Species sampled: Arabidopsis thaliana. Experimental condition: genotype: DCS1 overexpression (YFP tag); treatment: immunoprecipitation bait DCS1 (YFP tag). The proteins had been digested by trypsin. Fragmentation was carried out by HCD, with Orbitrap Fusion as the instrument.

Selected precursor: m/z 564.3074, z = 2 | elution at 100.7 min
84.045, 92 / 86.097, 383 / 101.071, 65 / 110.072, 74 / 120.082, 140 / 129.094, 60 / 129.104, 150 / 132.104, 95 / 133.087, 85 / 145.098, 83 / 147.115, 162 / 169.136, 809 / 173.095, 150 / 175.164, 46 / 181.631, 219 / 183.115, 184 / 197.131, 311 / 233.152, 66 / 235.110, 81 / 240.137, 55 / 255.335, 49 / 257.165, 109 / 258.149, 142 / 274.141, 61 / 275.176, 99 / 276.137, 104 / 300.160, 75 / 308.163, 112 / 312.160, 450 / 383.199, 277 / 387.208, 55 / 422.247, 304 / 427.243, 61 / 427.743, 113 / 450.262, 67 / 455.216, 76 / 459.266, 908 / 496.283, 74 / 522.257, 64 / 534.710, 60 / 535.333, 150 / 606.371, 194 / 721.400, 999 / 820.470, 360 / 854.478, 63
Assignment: (pyro)-QVPVDAIFQK, firm, 99%
Precursor mass error: -1.8 ppm; Intensity explained: 81%; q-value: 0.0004; Order not shown by the fragments: Q1-V2
Annotated peaks:
| m/z | ion |
|---|---|
| 84.045 | a1 |
| 86.097 | imm(L/I) |
| 101.071 | imm(Q) |
| 120.082 | imm(F) |
| 129.104 | y1-H2O |
| 147.115 | y1 |
| 169.136 | int(VP-CO) |
| 183.115 | a2 |
| 197.131 | int(VP) |
| 257.165 | y2-H2O |
| 258.149 | y2-NH3 |
| 275.176 | y2 |
| 276.137 | int(FQ) |
| 300.160 | int(DAI) |
| 308.163 | b3 |
| 312.160 | int(PVD) |
| 383.199 | int(PVDA) |
| 422.247 | y3 |
| 450.262 | y8-H2O(2+) |
| 459.266 | y8(2+) |
| 496.283 | int(PVDAI) |
| 535.333 | y4 |
| 606.371 | y5 |
| 721.400 | y6 |
| 820.470 | y7 |